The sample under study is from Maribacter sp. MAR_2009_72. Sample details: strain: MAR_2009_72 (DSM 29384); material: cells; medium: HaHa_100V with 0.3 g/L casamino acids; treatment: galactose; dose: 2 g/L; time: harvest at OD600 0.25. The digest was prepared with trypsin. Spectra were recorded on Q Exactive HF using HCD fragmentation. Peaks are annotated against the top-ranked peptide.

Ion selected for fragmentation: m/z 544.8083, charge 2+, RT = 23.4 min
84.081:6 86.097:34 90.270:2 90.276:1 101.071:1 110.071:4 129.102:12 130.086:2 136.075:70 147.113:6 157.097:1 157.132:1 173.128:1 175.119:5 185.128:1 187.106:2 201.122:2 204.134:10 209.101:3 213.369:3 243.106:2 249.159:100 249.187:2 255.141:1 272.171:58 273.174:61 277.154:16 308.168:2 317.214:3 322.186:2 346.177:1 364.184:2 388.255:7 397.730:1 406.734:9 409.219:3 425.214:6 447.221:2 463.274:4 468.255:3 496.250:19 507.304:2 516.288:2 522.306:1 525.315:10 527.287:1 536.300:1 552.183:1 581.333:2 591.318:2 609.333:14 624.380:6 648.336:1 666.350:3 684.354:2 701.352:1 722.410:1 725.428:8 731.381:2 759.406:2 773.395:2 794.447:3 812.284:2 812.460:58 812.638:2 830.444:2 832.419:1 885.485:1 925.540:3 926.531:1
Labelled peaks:
147.11  y1 +K
204.13  y2 +G
317.21  y3 +I
388.26  y4 +A
525.32  y5 +H
624.38  y6 +V
725.43  y7 +T
812.46  y8 +S
406.73  y8^2
925.54  y9 +I
463.27  y9^2
277.15  b2 +YI
364.18  b3 +S
701.35  b6 +TVH
885.49  b8 +AI
129.10  y1-H2O
130.09  y1-NH3
187.11  y2-NH3
794.45  y8-H2O
397.73  y8-H2O^2
346.18  b3-H2O
447.22  b4-H2O
249.16  a2
536.30  prec-NH3^2
157.13  internal-AI-CO
173.13  internal-IS-CO
185.13  internal-AI
201.12  internal-IS
209.10  internal-HA
322.19  internal-HAI
409.22  internal-TVHA
425.21  internal-STVH
84.08  immonium K-NH3
86.10  immonium L/I
110.07  immonium H
136.08  immonium Y
Best match: YISTVHAIGK, probability 0.99
Modified residues: none
Mass error: -0.5 ppm
Matched intensity: 66%
Backbone bonds with an ion: 9 of 9
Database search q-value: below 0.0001
Precursor neutral mass: 1087.602 Da
Order taken from the database: none